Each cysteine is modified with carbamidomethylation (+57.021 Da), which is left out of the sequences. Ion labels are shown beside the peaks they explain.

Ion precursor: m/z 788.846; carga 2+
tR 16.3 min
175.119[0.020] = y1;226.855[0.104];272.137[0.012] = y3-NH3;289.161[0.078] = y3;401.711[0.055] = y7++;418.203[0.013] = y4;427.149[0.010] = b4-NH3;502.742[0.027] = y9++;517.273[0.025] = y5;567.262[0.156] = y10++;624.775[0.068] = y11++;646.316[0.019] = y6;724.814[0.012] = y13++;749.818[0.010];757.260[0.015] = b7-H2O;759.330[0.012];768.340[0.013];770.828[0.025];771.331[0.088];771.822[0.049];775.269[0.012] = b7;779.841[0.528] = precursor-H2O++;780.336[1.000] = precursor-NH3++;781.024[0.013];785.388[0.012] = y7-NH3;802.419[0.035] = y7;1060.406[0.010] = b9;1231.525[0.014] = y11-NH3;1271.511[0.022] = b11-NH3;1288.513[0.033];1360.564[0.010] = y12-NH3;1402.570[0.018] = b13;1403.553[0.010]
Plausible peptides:
1. QAEDESDREVEGGR - secure
Modified residues: none
Molecular formula: C60H97N21O29
Calculated monoisotopic mass: 1575.6761 Da
Share of listed intensity explained: 86%
Cleavages seen: 10 of 13
Protein match: Translation initiation factor IF-2 (infB, P0A706)
Residues: 238-251
Precursor neutral mass: 1575.677 Da

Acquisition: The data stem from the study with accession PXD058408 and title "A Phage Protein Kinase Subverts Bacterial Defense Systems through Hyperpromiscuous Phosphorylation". The material is from Escherichia coli. Sample details: material: cells. The digestion used trypsin. MS2 fragmentation method: HCD.